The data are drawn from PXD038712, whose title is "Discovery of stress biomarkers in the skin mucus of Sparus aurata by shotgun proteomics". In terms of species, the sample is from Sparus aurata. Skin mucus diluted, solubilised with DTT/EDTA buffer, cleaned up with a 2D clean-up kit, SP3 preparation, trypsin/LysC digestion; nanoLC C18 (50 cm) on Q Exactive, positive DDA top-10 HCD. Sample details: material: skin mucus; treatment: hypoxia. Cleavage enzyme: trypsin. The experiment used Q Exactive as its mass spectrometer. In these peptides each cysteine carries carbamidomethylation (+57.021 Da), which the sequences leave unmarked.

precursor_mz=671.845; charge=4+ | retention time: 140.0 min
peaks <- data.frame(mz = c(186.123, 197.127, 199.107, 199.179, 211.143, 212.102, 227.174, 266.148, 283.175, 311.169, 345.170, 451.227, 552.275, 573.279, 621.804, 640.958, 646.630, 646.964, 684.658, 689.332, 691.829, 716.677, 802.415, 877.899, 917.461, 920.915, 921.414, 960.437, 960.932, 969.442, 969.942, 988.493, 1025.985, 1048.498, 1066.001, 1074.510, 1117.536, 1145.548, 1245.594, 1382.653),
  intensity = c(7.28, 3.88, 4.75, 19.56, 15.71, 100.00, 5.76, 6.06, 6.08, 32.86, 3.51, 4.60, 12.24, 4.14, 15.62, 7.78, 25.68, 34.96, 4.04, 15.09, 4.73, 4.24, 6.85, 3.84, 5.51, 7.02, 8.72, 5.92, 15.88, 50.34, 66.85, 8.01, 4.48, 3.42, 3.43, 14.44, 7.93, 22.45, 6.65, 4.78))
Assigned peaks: 451.227: y3 +FER, 552.275: y4 +T, 689.332: y5 +H, 345.170: y5²⁺, 802.415: y6 +L, 988.493: y7 +W, 1117.536: y8 +E, 1245.594: y9 +Q, 1382.653: y10 +H, 691.829: y10²⁺, 920.915: y14²⁺, 969.442: y15²⁺ +P, 646.630: y15³⁺, 1025.985: y16²⁺ +L, 1074.510: y17²⁺ +P, 716.677: y17³⁺, 227.174: b2 +LL, 960.437: y15-H2O²⁺, 960.932: y15-NH3²⁺, 1066.001: y17-NH3²⁺, 199.179: a2, 311.169: internal PNV, 646.964: y15³⁺ M+1, 921.414: y14²⁺ M+1, 969.942: y15²⁺ M+1
Proposed peptides:
* LLPNVPLPSEQNHQEWLHTFER	firm
Modified residues: none
Formula: C122H182N34O35
Intensity explained: 64%
Source protein: Kinectin 1 (KTN1, A0A671USX8)
Position in protein: 986-1007
Species: Sparus aurata